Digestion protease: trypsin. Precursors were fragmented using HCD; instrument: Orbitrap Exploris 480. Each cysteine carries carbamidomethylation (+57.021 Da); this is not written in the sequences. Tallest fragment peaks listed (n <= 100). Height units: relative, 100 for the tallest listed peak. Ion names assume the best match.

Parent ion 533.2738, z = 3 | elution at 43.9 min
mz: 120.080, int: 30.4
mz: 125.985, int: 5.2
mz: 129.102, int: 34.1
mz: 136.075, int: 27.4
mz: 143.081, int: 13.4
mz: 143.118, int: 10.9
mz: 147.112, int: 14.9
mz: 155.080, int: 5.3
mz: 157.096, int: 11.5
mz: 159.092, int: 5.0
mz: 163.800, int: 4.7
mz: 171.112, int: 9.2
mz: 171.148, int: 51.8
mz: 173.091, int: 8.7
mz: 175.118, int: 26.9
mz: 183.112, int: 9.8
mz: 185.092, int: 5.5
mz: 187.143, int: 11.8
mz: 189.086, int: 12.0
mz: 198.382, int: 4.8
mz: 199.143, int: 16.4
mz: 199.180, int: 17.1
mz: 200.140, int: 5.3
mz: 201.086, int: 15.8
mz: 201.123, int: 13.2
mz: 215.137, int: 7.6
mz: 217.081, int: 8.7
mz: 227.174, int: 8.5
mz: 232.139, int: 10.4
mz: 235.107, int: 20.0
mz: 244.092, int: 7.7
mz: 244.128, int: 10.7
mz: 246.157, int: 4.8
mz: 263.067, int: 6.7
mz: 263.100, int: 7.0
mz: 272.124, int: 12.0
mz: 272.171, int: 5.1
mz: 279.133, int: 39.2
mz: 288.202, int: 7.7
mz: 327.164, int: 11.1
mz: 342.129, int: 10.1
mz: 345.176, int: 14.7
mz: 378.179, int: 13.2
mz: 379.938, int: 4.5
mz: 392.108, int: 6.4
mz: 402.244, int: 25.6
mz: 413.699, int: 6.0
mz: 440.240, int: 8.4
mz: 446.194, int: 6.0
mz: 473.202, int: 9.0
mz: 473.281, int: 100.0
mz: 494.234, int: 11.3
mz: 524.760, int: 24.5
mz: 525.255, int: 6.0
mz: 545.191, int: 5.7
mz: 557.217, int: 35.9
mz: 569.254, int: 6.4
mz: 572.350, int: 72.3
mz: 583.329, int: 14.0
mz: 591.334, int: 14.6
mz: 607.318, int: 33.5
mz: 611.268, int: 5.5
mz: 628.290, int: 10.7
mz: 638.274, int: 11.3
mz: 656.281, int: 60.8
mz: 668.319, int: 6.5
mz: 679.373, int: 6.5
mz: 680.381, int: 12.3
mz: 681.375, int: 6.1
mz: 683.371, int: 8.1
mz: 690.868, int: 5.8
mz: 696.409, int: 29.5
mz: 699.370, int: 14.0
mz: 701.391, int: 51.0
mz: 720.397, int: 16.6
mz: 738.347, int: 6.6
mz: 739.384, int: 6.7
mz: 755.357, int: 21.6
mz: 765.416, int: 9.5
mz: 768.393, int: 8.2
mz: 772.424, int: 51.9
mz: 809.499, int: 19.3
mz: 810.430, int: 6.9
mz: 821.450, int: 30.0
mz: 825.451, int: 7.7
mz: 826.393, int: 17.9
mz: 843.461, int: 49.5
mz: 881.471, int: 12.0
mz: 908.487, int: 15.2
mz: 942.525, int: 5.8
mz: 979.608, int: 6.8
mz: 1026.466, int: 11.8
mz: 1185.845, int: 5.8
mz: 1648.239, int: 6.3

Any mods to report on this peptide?
No, none to report.

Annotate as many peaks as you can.
175.12: y1
288.20: y2
402.24: y3
473.28: y4
572.35: y5
701.39: y6
772.42: y7
843.46: y8
942.53: y9
185.09: b2
557.22: b5
656.28: b6
755.36: b7
826.39: b8
1026.47: b10
683.37: y6-H2O
825.45: y8-H2O
638.27: b6-H2O
157.10: a2
628.29: a6
272.12: internal AAE
342.13: internal PED
569.25: internal PEDQV
668.32: internal PEDQVV

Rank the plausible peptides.
SPEDQVVAAEVANLR
Est. probability: 90%
Close rivals: none close

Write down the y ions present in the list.
y1, y2, y3, y4, y5, y6, y7, y8 and y9.

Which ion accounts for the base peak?
m/z 473.281 corresponds to y4, i.e. the last 4 residues (ANLR), charge 1+.